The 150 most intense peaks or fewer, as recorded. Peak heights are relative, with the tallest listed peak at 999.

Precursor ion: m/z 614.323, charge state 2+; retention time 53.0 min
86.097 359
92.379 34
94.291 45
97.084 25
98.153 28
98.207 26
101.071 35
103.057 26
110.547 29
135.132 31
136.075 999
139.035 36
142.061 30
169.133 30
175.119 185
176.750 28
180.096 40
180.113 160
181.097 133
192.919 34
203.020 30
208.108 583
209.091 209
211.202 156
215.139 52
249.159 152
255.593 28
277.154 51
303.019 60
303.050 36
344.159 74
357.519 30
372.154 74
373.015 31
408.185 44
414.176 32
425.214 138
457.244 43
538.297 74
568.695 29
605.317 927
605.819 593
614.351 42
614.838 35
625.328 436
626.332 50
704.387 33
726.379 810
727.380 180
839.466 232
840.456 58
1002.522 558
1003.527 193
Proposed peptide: QPYLTSISYR [0.99]
Modified residues: none
Formula: C56H86N14O17
Intensity explained: 83%
Bond coverage: 7 of 9
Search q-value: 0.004
Measured neutral mass: 1226.631 Da
Peaks accounted for:
175.119	y1
425.214	y3
538.297	y4
625.328	y5
726.379	y6
839.466	y7
1002.522	y8
408.185	y3-NH3
208.108	b2-H2O
209.091	b2-NH3
372.154	b3-NH3
101.071	a1
605.317	precursor-H2O^2
215.139	internal LT
249.159	internal YL-CO
277.154	internal YL
86.097	imm(L/I)
136.075	imm(Y)
605.819	precursor-H2O^2 13C
626.332	y5 13C
727.380	y6 13C
1003.527	y8 13C

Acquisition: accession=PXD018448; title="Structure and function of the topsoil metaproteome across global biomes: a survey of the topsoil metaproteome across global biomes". Sample details: organism: soil microbial community; material: topsoil (0-10 cm, composite); extract: SDS boiling extraction, in-gel tryptic digest. The protein sample was treated with trypsin for digestion. Instrument: Q Exactive (fragmentation by HCD).